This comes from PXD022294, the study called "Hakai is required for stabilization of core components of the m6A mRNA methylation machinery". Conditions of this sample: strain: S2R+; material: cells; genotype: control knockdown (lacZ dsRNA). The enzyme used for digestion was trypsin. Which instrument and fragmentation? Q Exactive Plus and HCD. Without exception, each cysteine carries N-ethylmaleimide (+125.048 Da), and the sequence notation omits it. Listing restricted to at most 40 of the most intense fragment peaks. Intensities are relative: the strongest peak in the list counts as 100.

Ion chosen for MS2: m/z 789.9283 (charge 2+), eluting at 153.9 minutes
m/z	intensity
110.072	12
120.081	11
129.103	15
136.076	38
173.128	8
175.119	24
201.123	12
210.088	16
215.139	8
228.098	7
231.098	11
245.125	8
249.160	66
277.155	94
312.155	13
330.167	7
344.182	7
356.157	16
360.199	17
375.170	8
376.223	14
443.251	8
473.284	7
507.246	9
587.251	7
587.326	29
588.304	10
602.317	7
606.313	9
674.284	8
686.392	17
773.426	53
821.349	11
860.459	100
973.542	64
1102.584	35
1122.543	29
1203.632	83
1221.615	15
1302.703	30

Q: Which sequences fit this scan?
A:
1. YLVTELSSVNINAR (prob. 99%)

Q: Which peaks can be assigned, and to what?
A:
- 860.46: y8
- 277.16: b2
- 1203.63: y11
- 249.16: a2
- 973.54: y9
- 773.43: y7
- 136.08: imm. Y
- 1102.58: y10
- 1302.70: y12
- 587.33: y5
- 175.12: y1
- 686.39: y6
- 360.20: y3
- 376.22: b3
- 312.16: int. VTE-H2O
- 201.12: int. VT
- 231.10: int. TE
- 588.30: b5-H2O
- 606.31: b5
- 443.25: int. LVTE
- 173.13: int. VT-CO
- 330.17: int. VTE
- 344.18: int. TEL
- 602.32: y11^2+
- 473.28: y4

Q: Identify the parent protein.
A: DNA-directed RNA polymerase I subunit RPA2 (Polr1B, P20028), residues 1110 to 1123.

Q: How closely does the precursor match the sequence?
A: The calculated value is m/z 789.9279, and the resulting error is +0.5 ppm.

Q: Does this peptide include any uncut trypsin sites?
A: There are none.